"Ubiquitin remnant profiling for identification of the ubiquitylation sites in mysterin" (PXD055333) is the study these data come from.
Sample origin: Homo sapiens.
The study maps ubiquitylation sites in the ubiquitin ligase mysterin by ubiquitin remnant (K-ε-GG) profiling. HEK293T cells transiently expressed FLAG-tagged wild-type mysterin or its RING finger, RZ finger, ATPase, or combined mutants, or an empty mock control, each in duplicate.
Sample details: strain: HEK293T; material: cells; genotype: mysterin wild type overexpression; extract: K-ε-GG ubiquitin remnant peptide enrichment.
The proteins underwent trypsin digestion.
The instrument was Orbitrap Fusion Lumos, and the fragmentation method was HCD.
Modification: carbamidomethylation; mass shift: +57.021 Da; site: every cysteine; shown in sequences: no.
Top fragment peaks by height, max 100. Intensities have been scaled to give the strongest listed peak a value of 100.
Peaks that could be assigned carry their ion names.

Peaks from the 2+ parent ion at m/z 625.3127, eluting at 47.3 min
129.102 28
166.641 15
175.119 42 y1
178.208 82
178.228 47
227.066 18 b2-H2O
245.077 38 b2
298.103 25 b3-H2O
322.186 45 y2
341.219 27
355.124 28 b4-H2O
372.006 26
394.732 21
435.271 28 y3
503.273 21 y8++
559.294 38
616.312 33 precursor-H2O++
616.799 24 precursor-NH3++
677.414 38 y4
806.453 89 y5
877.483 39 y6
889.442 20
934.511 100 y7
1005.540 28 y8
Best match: EDAGAEK[GG]IFR [99%]
PTMs: a diglycine remnant of ubiquitin on K7
Calculated mass: 1248.6099 Da
Error: +0.8 ppm
Source protein: Protein unc-45 homolog A (UNC45A, Q9H3U1)
Residues: 184-193
Organism: Homo sapiens
Neutral mass: 1248.611 Da
Order not fixed by the main ion series: E1-D2